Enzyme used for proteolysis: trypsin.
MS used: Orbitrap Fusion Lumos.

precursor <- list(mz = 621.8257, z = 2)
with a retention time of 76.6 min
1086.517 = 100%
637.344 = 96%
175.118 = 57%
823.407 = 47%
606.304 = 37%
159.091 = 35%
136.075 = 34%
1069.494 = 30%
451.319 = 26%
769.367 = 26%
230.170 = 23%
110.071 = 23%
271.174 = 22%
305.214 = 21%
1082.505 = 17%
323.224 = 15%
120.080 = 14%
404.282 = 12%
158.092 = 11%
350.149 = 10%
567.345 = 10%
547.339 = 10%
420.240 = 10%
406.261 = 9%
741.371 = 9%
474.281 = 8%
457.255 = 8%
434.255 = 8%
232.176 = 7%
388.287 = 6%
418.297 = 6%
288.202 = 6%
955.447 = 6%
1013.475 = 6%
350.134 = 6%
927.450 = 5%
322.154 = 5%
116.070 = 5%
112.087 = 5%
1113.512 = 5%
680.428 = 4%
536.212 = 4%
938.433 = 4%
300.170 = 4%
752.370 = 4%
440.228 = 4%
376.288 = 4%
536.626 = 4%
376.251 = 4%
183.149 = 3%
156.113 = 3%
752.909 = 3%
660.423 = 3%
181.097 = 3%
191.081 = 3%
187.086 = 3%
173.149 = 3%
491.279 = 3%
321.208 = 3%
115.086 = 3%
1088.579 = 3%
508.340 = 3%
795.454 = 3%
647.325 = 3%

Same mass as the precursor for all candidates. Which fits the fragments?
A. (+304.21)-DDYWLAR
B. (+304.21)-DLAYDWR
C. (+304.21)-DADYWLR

The answer is (+304.21)-DADYWLR, option C.

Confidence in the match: 0.99
Annotation: {"637.344": "y4", "175.118": "y1", "823.407": "y6", "606.304": "b3", "159.091": "imm(W)", "136.075": "imm(Y)", "769.367": "b4", "271.174": "y2-NH3", "305.214": "cleaved tag", "158.092": "y1-NH3", "350.149": "int(YW)", "420.240": "b1", "741.371": "a4", "474.281": "y3", "457.255": "y3-NH3", "288.202": "y2", "955.447": "b5", "350.134": "int(ADY)", "927.450": "a5", "322.154": "int(YW-CO)", "112.087": "imm(R-NH3)", "536.212": "int(ADYW)", "300.170": "int(WL)", "752.370": "y5", "491.279": "b2"}